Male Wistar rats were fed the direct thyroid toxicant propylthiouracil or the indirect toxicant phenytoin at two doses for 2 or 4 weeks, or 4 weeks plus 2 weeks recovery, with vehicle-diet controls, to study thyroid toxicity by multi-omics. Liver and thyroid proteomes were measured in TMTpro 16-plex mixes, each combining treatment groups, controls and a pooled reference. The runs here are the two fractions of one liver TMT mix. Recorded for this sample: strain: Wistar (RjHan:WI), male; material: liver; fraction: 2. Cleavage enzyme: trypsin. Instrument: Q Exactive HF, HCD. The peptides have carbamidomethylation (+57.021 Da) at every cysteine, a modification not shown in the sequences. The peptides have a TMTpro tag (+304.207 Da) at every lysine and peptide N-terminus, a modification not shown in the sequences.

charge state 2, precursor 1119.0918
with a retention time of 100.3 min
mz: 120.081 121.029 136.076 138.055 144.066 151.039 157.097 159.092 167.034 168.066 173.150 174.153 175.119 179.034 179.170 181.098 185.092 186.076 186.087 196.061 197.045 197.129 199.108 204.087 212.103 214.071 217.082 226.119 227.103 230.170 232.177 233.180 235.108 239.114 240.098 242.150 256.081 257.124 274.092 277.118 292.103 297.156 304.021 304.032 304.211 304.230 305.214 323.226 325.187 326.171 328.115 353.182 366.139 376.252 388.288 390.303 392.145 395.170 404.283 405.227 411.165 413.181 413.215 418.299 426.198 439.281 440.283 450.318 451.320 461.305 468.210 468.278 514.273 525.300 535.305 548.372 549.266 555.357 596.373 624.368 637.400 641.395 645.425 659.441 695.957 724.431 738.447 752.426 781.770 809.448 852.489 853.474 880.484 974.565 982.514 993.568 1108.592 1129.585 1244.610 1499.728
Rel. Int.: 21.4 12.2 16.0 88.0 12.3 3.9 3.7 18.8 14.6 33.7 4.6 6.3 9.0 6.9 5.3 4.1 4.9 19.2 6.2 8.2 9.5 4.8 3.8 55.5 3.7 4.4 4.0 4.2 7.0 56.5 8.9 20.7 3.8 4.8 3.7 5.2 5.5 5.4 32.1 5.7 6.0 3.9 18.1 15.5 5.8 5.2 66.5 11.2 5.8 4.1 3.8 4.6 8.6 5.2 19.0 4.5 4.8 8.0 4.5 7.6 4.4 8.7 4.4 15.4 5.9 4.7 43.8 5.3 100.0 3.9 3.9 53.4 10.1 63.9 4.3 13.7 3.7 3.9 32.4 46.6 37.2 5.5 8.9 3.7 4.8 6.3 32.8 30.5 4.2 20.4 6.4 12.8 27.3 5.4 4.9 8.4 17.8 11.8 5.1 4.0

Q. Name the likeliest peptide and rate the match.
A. YGVQGALDFEDTWK
How sure: very high, 99%

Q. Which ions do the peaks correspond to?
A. 120.081 (immonium F), 136.076 (immonium Y), 157.097 (internal-GV), 159.092 (immonium W), 186.087 (internal-QG), 217.082 (internal-DT), 242.150 (internal-GAL), 257.124 (internal-QGA), 277.118 (internal-FE), 305.214 (cleaved tag), 392.145 (internal-DFE), 440.283 (a1), 451.320 (y1), 468.278 (b1), 525.300 (b2), 596.373 (a3), 624.368 (b3), 637.400 (y2), 724.431 (a4), 738.447 (y3), 752.426 (b4), 809.448 (b5), 852.489 (a6), 853.474 (y4), 880.484 (b6), 982.514 (y5), 993.568 (b7), 1108.592 (b8), 1129.585 (y6), 1244.610 (y7), 1499.728 (b11)

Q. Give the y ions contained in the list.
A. y1, y2, y3, y4, y5, y6 and y7.

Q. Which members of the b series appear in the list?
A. b1, b2, b3, b4, b5, b6, b7, b8 and b11.